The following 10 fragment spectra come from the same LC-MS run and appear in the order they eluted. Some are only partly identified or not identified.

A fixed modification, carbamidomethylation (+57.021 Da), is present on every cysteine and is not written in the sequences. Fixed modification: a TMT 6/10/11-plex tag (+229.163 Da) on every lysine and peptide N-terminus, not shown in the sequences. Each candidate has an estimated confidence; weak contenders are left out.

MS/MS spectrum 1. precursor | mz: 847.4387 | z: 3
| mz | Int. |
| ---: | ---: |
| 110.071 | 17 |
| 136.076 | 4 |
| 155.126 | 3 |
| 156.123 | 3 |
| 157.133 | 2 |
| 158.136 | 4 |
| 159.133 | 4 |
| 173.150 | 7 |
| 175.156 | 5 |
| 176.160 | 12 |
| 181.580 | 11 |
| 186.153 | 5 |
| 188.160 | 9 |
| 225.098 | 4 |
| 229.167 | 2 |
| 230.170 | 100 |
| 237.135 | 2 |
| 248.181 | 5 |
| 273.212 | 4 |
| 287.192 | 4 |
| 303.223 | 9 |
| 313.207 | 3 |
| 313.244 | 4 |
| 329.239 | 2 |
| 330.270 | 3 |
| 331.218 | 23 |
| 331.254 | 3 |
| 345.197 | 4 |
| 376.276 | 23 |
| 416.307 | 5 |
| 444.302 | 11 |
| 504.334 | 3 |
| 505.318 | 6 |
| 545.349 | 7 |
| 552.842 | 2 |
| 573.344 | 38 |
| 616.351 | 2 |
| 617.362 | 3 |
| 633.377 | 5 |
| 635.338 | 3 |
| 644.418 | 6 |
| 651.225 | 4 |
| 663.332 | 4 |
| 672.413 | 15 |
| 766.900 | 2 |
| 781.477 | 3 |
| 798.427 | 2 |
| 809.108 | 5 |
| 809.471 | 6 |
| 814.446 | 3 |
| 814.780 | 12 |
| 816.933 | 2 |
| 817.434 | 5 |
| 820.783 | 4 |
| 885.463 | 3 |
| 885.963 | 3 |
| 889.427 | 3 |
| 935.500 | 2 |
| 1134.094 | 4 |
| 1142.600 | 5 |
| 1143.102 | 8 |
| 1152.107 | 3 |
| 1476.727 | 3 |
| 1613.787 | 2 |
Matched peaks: y1 +K 376.276, y2 +E 505.318, y3 +Q 633.377, y5(2+) +NK 552.842, y6(2+) +E 617.362, b1 +T 331.218, b2 +I 444.302, b3 +E 573.344, b4 +V 672.413, b5 +H 809.471, y3-NH3 616.351, y10-H3PO4(2+) 816.933, y11-H3PO4(2+) 885.463, a1 303.223, a2 416.307, a3 545.349, a4 644.418, a5 781.477, precursor-H3PO4(3+) 814.446, immonium H 110.071, cleaved tag 230.170, precursor-H3PO4(3+) iso1 814.780, y10-H3PO4(2+) iso1 817.434, y11-H3PO4(2+) iso1 885.963
Candidate: TIEVHS[+79.9663]NSEENKQEK with an M+1 precursor (confidence 70%); or TIEVHSNS[+79.9663]EENKQEK with an M+1 precursor (confidence 30%)
The site of the modification is ambiguous.
From protein: Splicing factor U2AF large subunit, putative (PF3D7_1468800, Q8IKE9); Neutral mass: 2539.294 Da (M+1 peak)

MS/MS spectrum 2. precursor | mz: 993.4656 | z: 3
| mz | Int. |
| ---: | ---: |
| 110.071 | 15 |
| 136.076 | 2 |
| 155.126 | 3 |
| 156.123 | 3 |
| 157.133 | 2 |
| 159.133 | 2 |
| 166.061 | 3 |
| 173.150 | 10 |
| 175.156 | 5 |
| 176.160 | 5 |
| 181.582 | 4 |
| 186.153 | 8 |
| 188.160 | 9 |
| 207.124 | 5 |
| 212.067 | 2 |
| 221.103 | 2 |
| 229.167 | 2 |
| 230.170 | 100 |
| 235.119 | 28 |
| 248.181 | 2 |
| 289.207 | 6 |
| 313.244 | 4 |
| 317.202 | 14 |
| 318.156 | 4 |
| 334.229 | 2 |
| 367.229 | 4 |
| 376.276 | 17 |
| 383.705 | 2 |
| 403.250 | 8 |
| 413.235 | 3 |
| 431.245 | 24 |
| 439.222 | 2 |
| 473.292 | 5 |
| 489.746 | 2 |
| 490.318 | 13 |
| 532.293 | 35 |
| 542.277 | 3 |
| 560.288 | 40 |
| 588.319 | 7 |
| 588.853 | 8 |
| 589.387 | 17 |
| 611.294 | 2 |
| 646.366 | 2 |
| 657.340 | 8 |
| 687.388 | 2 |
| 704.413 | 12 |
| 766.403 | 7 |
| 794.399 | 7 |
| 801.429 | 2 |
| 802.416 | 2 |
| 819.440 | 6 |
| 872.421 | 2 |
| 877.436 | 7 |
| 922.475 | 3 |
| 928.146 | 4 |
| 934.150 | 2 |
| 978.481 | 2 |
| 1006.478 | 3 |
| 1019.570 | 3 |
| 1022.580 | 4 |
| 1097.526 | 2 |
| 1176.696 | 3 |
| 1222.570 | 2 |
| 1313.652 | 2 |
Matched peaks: y1 +K 376.276, y2 +N 490.318, y3 +V 589.387, y4 +D 704.413, y5 +D 819.440, y6 +K 1176.696, y6(2+) 588.853, y7(2+) +D 646.366, b1 +S 317.202, b2 +N 431.245, b3 +E 560.288, b4 +P 657.340, b5 +H 794.399, y2-NH3 473.292, y4-NH3 687.388, y5-H2O 801.429, y5-NH3 802.416, b2-H2O 413.235, b3-H2O 542.277, b6-H3PO4 877.436, b6-H3PO4(2+) 439.222, b7-H3PO4 1006.478, b9-H3PO4(2+) 611.294, a1 289.207, a2 403.250, a3 532.293, a5 766.403, int PH-CO 207.124, int PH 235.119, int DKD 588.319, immonium H 110.071, cleaved tag 230.170
Candidate: SNEPHT[+79.9663]ETNS[+79.9663]SIDKDDVNK with an M+1 precursor (confidence 40%); or SNEPHT[+79.9663]ETNSS[+79.9663]IDKDDVNK with an M+1 precursor (confidence 35%); or SNEPHT[+79.9663]ET[+79.9663]NSSIDKDDVNK with an M+1 precursor (confidence 15%)
The site of the modification is ambiguous.
From protein: Multidrug resistance protein 2 (PF3D7_1447900, Q8IKZ6); Neutral mass: 2977.375 Da (M+1 peak)

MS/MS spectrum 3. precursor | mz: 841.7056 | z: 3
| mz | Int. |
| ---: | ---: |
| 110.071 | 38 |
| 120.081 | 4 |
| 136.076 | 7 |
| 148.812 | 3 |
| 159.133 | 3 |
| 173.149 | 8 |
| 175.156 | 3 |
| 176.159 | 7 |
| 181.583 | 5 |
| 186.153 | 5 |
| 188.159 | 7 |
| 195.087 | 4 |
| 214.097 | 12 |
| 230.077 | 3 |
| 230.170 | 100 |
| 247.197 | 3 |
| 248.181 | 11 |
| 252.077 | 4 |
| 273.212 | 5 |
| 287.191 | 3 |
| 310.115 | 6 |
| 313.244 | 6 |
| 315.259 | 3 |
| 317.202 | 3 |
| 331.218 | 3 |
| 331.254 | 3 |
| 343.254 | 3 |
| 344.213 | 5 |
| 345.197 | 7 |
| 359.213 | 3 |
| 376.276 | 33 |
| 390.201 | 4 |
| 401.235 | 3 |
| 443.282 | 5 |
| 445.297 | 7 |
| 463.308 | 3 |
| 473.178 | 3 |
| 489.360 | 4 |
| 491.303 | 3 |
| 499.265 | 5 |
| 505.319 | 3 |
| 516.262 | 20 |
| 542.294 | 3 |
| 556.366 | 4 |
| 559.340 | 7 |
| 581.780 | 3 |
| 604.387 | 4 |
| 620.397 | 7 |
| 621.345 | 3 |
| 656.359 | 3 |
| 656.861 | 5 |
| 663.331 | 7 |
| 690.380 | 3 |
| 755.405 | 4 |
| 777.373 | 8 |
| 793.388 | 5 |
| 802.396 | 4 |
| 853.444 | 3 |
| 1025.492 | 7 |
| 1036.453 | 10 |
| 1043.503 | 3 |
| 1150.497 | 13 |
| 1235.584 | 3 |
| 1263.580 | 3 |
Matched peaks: y1 +K 376.276, y2 +S 463.308, b1 +G 287.191, b2 +N 401.235, b3 +D 516.262, b4 +F 663.331, b5 +N 777.373, b8 +SGN[+0.9840] 1036.453, b9 +N 1150.497, b10 +I 1263.580, y2-H2O 445.297, y3-H2O 559.340, y4-H2O 690.380, a10 1235.584, int HGD 310.115, immonium H 110.071, immonium F 120.081, immonium Y 136.076, cleaved tag 230.170
Candidate: GNDFNSGN[+0.9840]NIHGDY[+79.9663]MNSK (confidence 40%); or GNDFNSGNNIHGDYMNS[+79.9663]K with an M+1 precursor (confidence 20%); or another sequence or form (confidence 40%)
Neutral mass: 2522.095 Da

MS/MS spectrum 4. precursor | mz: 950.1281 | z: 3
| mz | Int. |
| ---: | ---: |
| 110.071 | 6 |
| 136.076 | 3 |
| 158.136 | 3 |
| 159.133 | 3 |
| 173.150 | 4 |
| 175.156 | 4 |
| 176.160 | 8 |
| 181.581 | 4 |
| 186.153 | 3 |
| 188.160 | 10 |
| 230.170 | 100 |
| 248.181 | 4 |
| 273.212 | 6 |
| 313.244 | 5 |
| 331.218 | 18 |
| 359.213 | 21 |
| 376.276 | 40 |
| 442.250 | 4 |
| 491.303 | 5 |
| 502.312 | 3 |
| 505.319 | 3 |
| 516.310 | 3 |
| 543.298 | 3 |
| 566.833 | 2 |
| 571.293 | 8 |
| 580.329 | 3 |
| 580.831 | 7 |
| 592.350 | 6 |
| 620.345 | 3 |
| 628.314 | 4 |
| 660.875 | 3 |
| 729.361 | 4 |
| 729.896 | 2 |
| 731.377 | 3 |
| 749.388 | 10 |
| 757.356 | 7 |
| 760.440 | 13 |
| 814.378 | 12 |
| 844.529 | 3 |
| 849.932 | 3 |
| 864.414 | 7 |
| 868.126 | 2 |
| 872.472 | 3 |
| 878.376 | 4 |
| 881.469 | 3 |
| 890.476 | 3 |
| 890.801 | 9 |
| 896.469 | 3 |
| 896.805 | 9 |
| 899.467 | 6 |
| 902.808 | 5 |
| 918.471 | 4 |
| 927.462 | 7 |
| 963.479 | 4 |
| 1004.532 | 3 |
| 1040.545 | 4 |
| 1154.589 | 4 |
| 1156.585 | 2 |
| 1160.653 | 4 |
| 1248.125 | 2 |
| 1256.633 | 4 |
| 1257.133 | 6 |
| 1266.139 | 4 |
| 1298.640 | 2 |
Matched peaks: y1 +K 376.276, y2 +E 505.319, y3 +S 592.350, y5 +PA 760.440, b1 +E 359.213, b3 +QK 844.529, b5(2+) +WE 580.329, b6-NH3(2+) 620.345, a1 331.218, immonium Y 136.076, cleaved tag 230.170, b5(2+) iso1 580.831
Candidate: EQKWEPSEENY[+79.9663]EPASEK with an M+1 precursor (confidence 60%); or EQKWEPS[+79.9663]EENYEPASEK with an M+1 precursor (confidence 20%); or another sequence or form (confidence 20%)
The site of the modification is ambiguous.
From protein: Uncharacterized protein (PF3D7_0410900, Q9U0H9); Neutral mass: 2847.362 Da (M+1 peak)

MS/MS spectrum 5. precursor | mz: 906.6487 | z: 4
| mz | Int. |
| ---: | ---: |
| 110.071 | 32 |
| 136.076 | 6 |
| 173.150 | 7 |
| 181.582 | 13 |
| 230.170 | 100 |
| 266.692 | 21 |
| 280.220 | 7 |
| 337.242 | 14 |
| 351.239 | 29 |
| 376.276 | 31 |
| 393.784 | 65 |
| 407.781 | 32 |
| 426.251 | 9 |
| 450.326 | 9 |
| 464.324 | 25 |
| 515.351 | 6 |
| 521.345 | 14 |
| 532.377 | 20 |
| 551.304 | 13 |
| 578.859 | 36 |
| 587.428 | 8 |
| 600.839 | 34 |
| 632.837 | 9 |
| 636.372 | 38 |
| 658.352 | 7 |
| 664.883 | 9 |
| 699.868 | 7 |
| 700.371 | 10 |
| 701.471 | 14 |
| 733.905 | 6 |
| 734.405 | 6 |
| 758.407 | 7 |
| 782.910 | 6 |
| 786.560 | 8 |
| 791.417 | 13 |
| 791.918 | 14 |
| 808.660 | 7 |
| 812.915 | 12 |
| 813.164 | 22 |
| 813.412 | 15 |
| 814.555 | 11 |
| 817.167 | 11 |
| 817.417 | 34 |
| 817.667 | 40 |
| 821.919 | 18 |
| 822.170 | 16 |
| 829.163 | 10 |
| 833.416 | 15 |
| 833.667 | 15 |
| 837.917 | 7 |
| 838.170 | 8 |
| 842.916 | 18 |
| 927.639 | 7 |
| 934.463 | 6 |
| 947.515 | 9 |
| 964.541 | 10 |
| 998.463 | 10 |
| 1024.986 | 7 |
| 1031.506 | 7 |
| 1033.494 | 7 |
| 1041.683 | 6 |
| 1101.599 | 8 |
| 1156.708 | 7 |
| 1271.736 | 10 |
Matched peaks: y1 +K 376.276, y2 +R 532.377, y2(2+) 266.692, y8(2+) 632.837, b1 +K 587.428, b2 +N 701.471, b2(2+) 351.239, b3 +I 814.555, b3(2+) 407.781, b4 +L 927.639, b4(2+) 464.324, b5 +N 1041.683, b5(2+) 521.345, b6 +D 1156.708, b6(2+) 578.859, b7 +D 1271.736, b7(2+) 636.372, b8(2+) +G 664.883, y2-NH3 515.351, y6-CH4SO 964.541, y7-CH4SO 1101.599, y8-CH4SO(2+) 600.839, a3 786.560, immonium H 110.071, cleaved tag 230.170
Candidate: KNILNDDGS[+79.9663]S[+79.9663]DGNDT[+79.9663]DVHSM[+15.9949]FDRK (confidence 65%); or KNILNDDGSS[+79.9663]DGNDT[+79.9663]DVHS[+79.9663]M[+15.9949]FDRK (confidence 5%); or another sequence or form (confidence 30%)
The site of the modification is ambiguous.
Neutral mass: 3622.566 Da

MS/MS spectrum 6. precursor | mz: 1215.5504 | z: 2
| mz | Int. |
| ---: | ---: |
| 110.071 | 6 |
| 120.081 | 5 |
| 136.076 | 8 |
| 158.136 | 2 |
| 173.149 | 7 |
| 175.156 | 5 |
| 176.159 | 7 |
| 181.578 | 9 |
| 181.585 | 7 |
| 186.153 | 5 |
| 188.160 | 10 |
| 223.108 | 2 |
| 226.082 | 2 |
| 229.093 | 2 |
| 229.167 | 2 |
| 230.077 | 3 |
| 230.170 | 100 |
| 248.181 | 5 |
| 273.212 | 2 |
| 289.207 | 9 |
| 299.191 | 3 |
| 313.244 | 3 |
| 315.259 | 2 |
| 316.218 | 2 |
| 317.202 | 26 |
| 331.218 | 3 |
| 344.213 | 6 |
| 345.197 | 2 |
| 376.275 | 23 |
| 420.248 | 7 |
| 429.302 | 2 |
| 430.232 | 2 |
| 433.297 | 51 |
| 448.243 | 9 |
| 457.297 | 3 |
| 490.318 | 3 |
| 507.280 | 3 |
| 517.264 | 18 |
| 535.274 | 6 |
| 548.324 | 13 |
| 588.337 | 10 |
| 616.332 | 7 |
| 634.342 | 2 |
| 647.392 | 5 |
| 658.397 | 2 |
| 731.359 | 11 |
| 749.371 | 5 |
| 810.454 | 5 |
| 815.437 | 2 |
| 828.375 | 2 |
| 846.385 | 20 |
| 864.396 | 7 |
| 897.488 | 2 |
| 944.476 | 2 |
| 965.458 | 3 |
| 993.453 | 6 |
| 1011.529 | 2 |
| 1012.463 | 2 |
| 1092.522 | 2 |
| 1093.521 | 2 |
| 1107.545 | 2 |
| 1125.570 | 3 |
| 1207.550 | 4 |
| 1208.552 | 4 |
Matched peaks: y1 +K 376.275, y2 +G 433.297, y3 +D 548.324, y4 +V 647.392, y5 +Y 810.454, y6 +S 897.488, y7 +N 1011.529, y8 +N 1125.570, b1 +S 317.202, b2 +M 448.243, b2-H2O 430.232, b3-H3PO4 517.264, b4-H3PO4 616.332, b5-H3PO4 731.359, b6-H3PO4 846.385, b7-H3PO4 993.453, b8-H3PO4 1092.522, b9-H3PO4 1207.550, a1 289.207, a2 420.248, int NN 229.093, int N[+0.9840]N 230.077, immonium F 120.081, immonium Y 136.076, cleaved tag 230.170, b8-H3PO4 iso1 1093.521, b9-H3PO4 iso1 1208.552
Candidate: SMS[+79.9663]VDDFVN[+0.9840]NNSYVDGK (confidence 90%)
PTMs: phosphorylation on S3 and deamidation on N9; Elemental formula: C95[13C]8H159N22[15N]2O39PS; Calculated monoisotopic mass: 2429.0864 Da; From protein: Inner membrane complex protein 1f, putative (PF3D7_1351700, A0A5K1K988); Neutral mass: 2429.086 Da

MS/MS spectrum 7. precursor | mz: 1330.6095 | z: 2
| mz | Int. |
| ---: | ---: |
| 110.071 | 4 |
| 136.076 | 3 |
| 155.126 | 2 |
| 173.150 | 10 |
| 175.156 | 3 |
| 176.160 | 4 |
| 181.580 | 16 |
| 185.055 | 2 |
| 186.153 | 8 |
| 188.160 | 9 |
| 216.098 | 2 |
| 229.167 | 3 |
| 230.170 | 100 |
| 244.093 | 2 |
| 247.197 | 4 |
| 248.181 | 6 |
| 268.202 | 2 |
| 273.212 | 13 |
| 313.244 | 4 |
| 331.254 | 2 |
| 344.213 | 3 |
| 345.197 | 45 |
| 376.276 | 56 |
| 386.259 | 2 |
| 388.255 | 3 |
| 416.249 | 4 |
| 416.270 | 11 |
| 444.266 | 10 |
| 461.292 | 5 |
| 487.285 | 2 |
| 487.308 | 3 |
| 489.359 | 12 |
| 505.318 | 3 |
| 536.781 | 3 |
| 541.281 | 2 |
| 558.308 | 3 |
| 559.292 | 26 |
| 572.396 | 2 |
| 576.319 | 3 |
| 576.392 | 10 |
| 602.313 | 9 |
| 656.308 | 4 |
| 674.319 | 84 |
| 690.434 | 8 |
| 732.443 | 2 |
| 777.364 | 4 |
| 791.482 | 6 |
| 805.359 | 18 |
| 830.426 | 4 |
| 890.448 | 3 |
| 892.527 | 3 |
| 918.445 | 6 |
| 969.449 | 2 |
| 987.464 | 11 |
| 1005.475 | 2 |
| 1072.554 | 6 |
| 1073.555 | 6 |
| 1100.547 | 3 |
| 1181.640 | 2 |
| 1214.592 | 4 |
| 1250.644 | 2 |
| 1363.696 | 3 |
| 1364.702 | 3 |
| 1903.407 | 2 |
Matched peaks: y1 +K 376.276, y2 +I 489.359, y3 +S 576.392, y4 +N 690.434, y5 +T 791.482, y6 +T 892.527, b1 +D 345.197, b2 +V 444.266, b3 +D 559.292, b4 +D 674.319, b5 +M 805.359, b6 +I 918.445, y11-H3PO4 1363.696, b3-H2O 541.281, b4-H2O 656.308, b7-H3PO4 987.464, b8-H3PO4 1100.547, b9-H3PO4 1214.592, a2 416.270, a5 777.364, a6 890.448, int NT 216.098, cleaved tag 230.170, y11-H3PO4 iso1 1364.702
Candidate: DVDDMIS[+79.9663]INSS[+79.9663]SNTTNSIK with an M+1 precursor (confidence 35%); or DVDDMIS[+79.9663]INSSS[+79.9663]NTTNSIK with an M+1 precursor (confidence 30%); or DVDDMIS[+79.9663]INS[+79.9663]SSNTTNSIK with an M+1 precursor (confidence 20%); or another sequence or form (confidence 15%)
The site of the modification is ambiguous.
From protein: Phosphatidylinositol 3- and 4-kinase, putative (PF3D7_0311300, O77353); Neutral mass: 2659.204 Da (M+1 peak)

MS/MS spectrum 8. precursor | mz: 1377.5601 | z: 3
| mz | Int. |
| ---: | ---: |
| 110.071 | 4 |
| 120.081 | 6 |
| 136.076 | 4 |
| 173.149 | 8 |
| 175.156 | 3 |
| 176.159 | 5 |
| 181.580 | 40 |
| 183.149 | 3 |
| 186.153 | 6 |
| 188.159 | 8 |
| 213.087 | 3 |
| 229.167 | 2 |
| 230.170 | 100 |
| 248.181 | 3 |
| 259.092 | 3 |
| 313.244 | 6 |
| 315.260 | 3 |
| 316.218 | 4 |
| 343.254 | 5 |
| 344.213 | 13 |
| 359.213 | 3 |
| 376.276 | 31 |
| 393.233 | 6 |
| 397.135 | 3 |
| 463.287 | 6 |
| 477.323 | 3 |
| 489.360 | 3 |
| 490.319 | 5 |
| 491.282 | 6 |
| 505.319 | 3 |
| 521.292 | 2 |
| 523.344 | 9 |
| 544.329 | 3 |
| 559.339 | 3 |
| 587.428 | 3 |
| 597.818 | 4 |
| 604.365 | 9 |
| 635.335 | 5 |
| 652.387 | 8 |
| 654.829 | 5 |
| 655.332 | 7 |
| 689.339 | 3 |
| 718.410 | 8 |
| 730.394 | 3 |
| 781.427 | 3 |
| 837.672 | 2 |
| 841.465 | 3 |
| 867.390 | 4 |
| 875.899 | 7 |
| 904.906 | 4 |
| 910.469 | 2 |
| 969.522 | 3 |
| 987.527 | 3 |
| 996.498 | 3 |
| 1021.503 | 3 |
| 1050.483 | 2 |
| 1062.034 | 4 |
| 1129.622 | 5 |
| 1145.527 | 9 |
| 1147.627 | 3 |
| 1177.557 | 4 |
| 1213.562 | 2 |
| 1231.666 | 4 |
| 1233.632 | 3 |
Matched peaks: y1 +K 376.276, y2 +F 523.344, y3 +E 652.387, y4 +E 781.427, y5 +E 910.469, b1 +N 344.213, b2 +F 491.282, b3 +L 604.365, b4 +N 718.410, b9(2+) 654.829, y6-H2O 1021.503, b10-H3PO4(2+) 689.339, b13-H3PO4(2+) 875.899, a1 316.218, a2 463.287, immonium F 120.081, cleaved tag 230.170, b9(2+) iso1 655.332
Candidate: NFLNFRGDDS[+79.9663]EEDGPIDNSNPDS[+79.9663]S[+79.9663]EEEEFK (confidence 35%); or NFLNFRGDDS[+79.9663]EEDGPIDNS[+79.9663]NPDSS[+79.9663]EEEEFK (confidence 25%); or NFLNFRGDDS[+79.9663]EEDGPIDNS[+79.9663]NPDS[+79.9663]SEEEEFK (confidence 25%); or another sequence or form (confidence 15%)
The site of the modification is ambiguous.
From protein: Sodium/hydrogen exchanger (PF3D7_1303500, Q8IET0); Neutral mass: 4129.658 Da

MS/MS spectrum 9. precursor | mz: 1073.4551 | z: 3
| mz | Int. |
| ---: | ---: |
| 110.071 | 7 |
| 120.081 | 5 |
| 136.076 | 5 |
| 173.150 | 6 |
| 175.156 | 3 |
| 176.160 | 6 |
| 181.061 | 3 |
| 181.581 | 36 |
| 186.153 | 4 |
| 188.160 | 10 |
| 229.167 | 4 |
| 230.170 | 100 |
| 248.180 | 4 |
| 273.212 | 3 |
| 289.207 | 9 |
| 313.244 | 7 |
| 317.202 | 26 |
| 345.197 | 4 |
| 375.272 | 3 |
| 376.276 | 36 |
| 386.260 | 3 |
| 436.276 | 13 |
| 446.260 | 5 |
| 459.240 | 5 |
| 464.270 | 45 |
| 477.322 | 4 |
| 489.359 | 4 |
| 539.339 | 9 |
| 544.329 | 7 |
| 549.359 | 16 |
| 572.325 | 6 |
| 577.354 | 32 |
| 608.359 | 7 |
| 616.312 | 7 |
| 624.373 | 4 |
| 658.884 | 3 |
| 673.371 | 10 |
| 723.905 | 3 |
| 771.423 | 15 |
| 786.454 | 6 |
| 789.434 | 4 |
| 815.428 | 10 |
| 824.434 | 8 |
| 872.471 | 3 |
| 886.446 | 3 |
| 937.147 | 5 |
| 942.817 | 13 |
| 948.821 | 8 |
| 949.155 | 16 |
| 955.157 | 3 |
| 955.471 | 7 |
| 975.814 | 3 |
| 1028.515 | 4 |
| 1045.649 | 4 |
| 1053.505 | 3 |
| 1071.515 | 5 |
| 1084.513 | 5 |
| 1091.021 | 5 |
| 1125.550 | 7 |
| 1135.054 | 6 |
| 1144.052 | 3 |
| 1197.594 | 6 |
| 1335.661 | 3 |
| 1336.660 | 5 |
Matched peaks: y1 +K 376.276, y2 +Y 539.339, b1 +S 317.202, b2 +F 464.270, b3 +I 577.354, b7(2+) 624.373, y3-H3PO4 608.359, y4-H3PO4 771.423, y5-H3PO4 886.446, b2-H2O 446.260, b6-H2O 872.471, b8-H3PO4(2+) 658.884, a1 289.207, a2 436.276, a3 549.359, immonium F 120.081, immonium Y 136.076, cleaved tag 230.170
Candidate: SFIPSEKS[+79.9663]ES[+79.9663]DIES[+79.9663]DYS[+79.9663]YK (confidence 70%); or SFIPS[+79.9663]EKSES[+79.9663]DIES[+79.9663]DYS[+79.9663]YK (confidence 15%); or another sequence or form (confidence 15%)
The site of the modification is ambiguous.
From protein: Uncharacterized protein (PF3D7_1104300, Q8IIV9); Neutral mass: 3217.343 Da

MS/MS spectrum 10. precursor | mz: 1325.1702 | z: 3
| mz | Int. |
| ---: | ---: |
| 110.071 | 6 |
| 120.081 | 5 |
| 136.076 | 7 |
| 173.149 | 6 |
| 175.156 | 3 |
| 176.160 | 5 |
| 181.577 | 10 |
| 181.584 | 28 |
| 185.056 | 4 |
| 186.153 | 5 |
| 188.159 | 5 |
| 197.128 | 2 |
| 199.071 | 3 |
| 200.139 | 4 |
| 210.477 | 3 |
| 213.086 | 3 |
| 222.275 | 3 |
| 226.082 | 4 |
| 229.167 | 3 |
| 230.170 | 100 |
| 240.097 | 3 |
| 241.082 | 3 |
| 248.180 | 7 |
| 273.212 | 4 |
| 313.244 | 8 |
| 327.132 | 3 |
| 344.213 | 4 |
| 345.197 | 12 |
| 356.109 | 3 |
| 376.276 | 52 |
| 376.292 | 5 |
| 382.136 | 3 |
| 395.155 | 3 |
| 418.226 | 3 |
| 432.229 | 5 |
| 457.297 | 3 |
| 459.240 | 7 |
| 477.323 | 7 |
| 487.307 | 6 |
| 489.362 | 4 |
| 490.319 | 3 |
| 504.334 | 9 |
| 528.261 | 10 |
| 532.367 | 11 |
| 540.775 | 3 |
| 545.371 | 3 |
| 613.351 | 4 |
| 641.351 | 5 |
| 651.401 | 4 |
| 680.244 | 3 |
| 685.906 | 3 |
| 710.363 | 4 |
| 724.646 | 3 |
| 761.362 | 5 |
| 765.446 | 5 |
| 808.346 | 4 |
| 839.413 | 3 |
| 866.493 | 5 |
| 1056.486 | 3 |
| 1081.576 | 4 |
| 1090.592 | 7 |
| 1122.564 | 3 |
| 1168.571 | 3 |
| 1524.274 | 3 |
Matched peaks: y1 +K 376.276, y2 +Q 504.334, y3 +F 651.401, y4 +N 765.446, y5 +T 866.493, b1 +D 345.197, b2 +N 459.240, y2-NH3 487.307, b3-H3PO4 528.261, b4-H3PO4 641.351, b5-H3PO4 808.346, immonium F 120.081, immonium Y 136.076, cleaved tag 230.170
Candidate: DNS[+79.9663]LS[+79.9663]ESEINENSDDNIDDSDY[+79.9663]S[+79.9663]TNFQK (confidence 10%); or DNS[+79.9663]LS[+79.9663]ES[+79.9663]EINENSDDNIDDS[+79.9663]DYSTNFQK (confidence 10%); or DNS[+79.9663]LS[+79.9663]ESEINENSDDNIDDS[+79.9663]DYS[+79.9663]TNFQK (confidence 5%); or DNS[+79.9663]LS[+79.9663]ES[+79.9663]EINENSDDNIDDSDYS[+79.9663]TNFQK (confidence 5%); or another sequence or form (confidence 70%)
The site of the modification is ambiguous.
Neutral mass: 3972.489 Da

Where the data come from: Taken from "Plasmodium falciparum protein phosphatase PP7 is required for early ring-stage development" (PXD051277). Species: Plasmodium falciparum 3D7. Sample conditions: strain: 3D7 DiCre PP7-HA:loxP; material: schizonts (saponin-lysed parasite pellet); medium: RPMI 1640 with Albumax II in human erythrocytes; extract: SMOAC phosphopeptide enrichment, basic reversed-phase fractionation; tmt channels: vehicle (DMSO) vs rapamycin-induced PP7 disruption, 5 each; fraction: fraction 4. Peptides were generated by digestion with trypsin. How were the spectra acquired? On Orbitrap Eclipse, using HCD.